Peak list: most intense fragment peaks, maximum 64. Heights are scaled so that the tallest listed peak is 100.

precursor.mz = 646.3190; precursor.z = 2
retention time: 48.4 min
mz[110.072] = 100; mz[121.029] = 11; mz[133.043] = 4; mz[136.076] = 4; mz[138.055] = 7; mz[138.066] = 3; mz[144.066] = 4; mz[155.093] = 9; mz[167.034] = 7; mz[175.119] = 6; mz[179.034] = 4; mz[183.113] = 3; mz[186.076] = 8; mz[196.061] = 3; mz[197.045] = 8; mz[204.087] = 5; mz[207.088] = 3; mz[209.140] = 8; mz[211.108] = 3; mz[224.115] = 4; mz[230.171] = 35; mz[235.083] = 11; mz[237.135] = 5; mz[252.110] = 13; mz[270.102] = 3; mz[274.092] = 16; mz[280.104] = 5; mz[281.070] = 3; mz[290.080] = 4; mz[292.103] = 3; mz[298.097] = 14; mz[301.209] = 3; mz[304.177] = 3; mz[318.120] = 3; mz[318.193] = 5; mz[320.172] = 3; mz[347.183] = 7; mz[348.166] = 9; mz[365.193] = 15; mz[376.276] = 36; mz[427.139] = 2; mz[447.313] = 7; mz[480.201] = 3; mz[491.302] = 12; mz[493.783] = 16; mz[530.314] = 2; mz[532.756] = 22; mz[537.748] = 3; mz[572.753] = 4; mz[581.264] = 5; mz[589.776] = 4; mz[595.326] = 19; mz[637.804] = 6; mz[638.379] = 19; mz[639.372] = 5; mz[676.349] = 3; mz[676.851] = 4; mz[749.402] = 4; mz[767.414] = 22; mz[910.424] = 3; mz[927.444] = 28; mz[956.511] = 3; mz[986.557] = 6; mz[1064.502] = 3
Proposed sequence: INHC[+57.0215]EFDK[+229.1629], probability 99%
Theoretical neutral mass: 1290.6230 Da; Mass error: +0.4 ppm; Intensity explained: 59%; Bond coverage: 6 of 7; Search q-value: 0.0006
Labelled peaks: imm. H (110.072), imm. C(cam) (133.043), b2-NH3 (211.108), int NH-CO (224.115), tag ion (230.171), int NH (252.110), int HC[+57.0215]-CO (270.102), int C[+57.0215]E (290.080), int HC[+57.0215] (298.097), b3-H2O (347.183), b3-NH3 (348.166), b3 (365.193), y1 (376.276), int HC[+57.0215]E (427.139), y2 (491.302), y6(2+) (532.756), y7-NH3(2+) (581.264), y7(2+) (589.776), precursor-NH3(2+) (637.804), y4-H2O (749.402), y4 (767.414), y5-NH3 (910.424), y5 (927.444), y6 (1064.502)

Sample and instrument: This sample is of Canis lupus familiaris origin. Recorded for this sample: material: cerebrospinal fluid. Cleaved with trypsin. Instrument used: Q Exactive Plus.